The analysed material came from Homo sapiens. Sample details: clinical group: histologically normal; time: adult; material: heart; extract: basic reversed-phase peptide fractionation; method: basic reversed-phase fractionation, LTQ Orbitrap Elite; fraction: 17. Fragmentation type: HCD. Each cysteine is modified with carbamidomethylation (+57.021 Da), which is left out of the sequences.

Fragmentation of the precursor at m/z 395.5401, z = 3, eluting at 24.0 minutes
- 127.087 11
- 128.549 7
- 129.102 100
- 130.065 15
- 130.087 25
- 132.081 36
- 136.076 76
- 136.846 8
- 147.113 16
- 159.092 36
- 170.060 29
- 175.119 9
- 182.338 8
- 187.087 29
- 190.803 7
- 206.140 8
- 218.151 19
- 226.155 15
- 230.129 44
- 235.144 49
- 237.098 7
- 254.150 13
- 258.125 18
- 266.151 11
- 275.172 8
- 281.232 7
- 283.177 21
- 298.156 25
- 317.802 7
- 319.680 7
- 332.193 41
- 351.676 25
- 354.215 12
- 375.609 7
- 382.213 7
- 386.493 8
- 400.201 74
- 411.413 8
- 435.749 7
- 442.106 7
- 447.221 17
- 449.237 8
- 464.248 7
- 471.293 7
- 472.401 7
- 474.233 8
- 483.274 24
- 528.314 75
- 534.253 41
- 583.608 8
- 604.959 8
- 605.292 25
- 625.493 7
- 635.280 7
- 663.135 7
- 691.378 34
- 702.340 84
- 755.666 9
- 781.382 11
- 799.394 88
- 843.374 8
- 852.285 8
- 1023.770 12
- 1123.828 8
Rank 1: AWKPPASDGGAK (confidence 99%)
Monoisotopic mass: 1183.5986 Da | Error: -0.1 ppm | Share of listed intensity explained: 53% | Cleavages seen: 10 of 11 | Protein match: Titin (TTN, Q8WZ42) | Taxon: Homo sapiens | Stretches of unproven order: A1-W2
Peak labels:
- 127.087 11 (?)
- 128.549 7 (?)
- 129.102 100 (y1-H2O)
- 130.065 15 (?)
- 130.087 25 (y1-NH3)
- 132.081 36 (?)
- 136.076 76 (?)
- 136.846 8 (?)
- 147.113 16 (y1)
- 159.092 36 (immonium W)
- 170.060 29 (?)
- 175.119 9 (?)
- 182.338 8 (?)
- 187.087 29 (?)
- 190.803 7 (?)
- 206.140 8 (?)
- 218.151 19 (y2)
- 226.155 15 (internal KP)
- 230.129 44 (a2)
- 235.144 49 (?)
- 237.098 7 (?)
- 254.150 13 (?)
- 258.125 18 (b2)
- 266.151 11 (internal PPA)
- 275.172 8 (y3)
- 281.232 7 (?)
- 283.177 21 (?)
- 298.156 25 (?)
- 317.802 7 (?)
- 319.680 7 (?)
- 332.193 41 (y4)
- 351.676 25 (y8 2+)
- 354.215 12 (?)
- 375.609 7 (?)
- 382.213 7 (?)
- 386.493 8 (?)
- 400.201 74 (y9 2+)
- 411.413 8 (?)
- 435.749 7 (?)
- 442.106 7 (?)
- 447.221 17 (y5)
- 449.237 8 (?)
- 464.248 7 (y10 2+)
- 471.293 7 (?)
- 472.401 7 (?)
- 474.233 8 (?)
- 483.274 24 (b4)
- 528.314 75 (?)
- 534.253 41 (y6)
- 583.608 8 (?)
- 604.959 8 (?)
- 605.292 25 (y7)
- 625.493 7 (?)
- 635.280 7 (?)
- 663.135 7 (?)
- 691.378 34 (?)
- 702.340 84 (y8)
- 755.666 9 (?)
- 781.382 11 (y9-H2O)
- 799.394 88 (y9)
- 843.374 8 (?)
- 852.285 8 (?)
- 1023.770 12 (?)
- 1123.828 8 (?)